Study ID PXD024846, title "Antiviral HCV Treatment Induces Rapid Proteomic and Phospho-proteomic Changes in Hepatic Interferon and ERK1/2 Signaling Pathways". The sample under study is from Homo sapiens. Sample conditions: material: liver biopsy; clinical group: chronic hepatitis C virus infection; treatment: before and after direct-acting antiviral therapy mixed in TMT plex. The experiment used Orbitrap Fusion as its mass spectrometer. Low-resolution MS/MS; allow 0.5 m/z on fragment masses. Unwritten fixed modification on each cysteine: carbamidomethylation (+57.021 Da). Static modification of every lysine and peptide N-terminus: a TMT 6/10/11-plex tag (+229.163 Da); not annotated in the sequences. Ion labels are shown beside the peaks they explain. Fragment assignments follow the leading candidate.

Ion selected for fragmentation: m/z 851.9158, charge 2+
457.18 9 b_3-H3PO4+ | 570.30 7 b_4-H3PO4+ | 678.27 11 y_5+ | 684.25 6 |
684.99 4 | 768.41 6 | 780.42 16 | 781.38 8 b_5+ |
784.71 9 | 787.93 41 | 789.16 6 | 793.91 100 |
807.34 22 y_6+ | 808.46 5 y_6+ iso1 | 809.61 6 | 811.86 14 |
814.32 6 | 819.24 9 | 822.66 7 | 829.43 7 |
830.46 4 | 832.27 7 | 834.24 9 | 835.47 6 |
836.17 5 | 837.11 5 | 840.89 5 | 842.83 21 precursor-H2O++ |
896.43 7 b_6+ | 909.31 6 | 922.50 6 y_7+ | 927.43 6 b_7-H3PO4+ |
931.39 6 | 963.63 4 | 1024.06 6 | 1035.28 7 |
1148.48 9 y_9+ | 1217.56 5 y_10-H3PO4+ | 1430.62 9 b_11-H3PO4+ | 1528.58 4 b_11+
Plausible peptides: {"ASS[Phospho]IIDELFQDR": "moderate, 75%", "AS[Phospho]SIIDELFQDR": "very low, 25%"}
These differ only in where the modification sits.
Source protein: Clusterin (CLU, P10909) | Position in protein: 183-194 | Protein's organism: Homo sapiens | Neutral mass: 1701.817 Da